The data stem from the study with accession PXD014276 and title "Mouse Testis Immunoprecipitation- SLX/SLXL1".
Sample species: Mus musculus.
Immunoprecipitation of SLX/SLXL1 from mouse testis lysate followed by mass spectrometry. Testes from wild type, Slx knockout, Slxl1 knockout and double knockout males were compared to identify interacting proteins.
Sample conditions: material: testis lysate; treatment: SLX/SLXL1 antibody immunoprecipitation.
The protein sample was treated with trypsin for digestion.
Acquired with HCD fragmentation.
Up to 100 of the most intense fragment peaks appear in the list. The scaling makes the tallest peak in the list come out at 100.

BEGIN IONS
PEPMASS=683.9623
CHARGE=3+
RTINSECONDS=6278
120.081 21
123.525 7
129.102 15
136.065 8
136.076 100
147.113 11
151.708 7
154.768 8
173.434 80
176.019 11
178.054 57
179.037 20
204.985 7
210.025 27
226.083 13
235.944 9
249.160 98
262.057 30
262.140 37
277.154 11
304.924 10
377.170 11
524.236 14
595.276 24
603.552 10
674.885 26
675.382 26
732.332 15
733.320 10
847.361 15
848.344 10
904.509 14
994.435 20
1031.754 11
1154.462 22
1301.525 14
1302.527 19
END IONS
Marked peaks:
ion	m/z
immonium Y	136.076
a2	249.160
y2	262.140
y5	595.276
y9	1154.462
immonium F	120.081
y8	994.435
y10 isotope	1302.527
y7	847.361
y6	732.332
y1-H2O	129.102
y4	524.236
y10	1301.525
y1	147.113
y3	377.170
b2	277.154
Hits:
1) YLENQTFC(cam)FDHAFDDK (0.99)
Elemental formula: C92H124N22O30S
Explained intensity: 53%
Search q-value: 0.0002